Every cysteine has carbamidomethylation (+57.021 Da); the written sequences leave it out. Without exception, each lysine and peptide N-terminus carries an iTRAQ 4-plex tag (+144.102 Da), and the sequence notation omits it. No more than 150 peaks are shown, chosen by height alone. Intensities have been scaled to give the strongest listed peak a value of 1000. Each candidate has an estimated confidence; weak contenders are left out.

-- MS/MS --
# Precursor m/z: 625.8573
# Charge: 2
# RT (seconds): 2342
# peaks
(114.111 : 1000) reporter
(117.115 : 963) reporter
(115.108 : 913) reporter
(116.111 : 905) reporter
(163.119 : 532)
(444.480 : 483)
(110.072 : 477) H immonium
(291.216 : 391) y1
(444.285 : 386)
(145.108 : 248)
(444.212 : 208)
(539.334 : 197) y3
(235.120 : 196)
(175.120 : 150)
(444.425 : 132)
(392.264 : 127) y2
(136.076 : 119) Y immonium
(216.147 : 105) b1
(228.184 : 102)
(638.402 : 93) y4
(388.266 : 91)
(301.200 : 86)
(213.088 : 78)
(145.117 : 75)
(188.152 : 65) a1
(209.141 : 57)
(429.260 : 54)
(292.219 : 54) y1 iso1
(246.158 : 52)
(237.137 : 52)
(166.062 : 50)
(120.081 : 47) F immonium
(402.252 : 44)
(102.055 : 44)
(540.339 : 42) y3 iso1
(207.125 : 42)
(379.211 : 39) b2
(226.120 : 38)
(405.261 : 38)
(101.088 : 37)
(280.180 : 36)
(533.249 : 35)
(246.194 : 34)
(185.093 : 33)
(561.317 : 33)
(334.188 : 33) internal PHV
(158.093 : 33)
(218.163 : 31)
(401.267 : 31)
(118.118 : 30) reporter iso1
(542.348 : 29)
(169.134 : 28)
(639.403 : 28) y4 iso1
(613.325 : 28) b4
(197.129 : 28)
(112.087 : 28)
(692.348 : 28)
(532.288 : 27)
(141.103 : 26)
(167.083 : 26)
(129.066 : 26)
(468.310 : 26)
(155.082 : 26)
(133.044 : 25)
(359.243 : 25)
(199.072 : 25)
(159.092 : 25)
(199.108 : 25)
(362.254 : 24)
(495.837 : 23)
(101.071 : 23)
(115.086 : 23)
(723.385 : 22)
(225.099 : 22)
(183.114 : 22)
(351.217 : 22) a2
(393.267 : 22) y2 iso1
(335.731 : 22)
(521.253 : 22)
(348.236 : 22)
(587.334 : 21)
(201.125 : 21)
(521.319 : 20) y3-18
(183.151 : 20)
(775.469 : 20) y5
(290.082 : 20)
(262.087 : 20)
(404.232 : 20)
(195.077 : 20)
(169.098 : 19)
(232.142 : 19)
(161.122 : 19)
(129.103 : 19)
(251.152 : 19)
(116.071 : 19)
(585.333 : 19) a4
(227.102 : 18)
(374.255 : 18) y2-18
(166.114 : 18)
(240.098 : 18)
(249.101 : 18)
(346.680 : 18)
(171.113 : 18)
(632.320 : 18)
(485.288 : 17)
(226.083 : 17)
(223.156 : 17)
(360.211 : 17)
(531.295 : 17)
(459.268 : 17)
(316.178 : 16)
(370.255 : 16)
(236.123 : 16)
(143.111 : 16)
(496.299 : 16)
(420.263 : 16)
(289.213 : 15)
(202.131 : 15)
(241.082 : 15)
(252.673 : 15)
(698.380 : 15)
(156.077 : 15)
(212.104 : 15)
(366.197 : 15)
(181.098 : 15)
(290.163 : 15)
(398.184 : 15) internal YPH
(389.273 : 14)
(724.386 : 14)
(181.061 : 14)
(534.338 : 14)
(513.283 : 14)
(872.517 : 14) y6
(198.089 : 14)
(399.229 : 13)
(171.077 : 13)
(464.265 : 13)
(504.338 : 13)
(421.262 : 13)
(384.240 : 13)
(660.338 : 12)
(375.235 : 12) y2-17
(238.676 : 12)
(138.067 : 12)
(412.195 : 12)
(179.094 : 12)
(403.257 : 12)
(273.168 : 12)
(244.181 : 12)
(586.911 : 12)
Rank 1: AYPHVFTK, 0.99
PTMs: only the fixed ones; Molecular formula: C55[13C]6H91N13[15N]2O13; Theoretical neutral mass: 1249.7063 Da; Precursor error: -5.0 ppm; Share of listed intensity explained: 53%; Bond coverage: 7 of 7; Species: Homo sapiens; Stretches of unproven order: none

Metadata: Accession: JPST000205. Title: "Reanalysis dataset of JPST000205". Organism: Homo sapiens. iTRAQ 4-plex labelled peptides from HCT116 clones, SCX fractionation, reversed-phase LC-MS/MS on LTQ Orbitrap Velos with HCD (and CID) fragmentation. Recorded for this sample: strain: HCT116; material: cells; health: colorectal cancer; itraq mix: metastatic clone (116, 117) vs non-metastatic parent clone (114, 115). Cleaved with trypsin. The peptides were measured on LTQ Orbitrap Velos.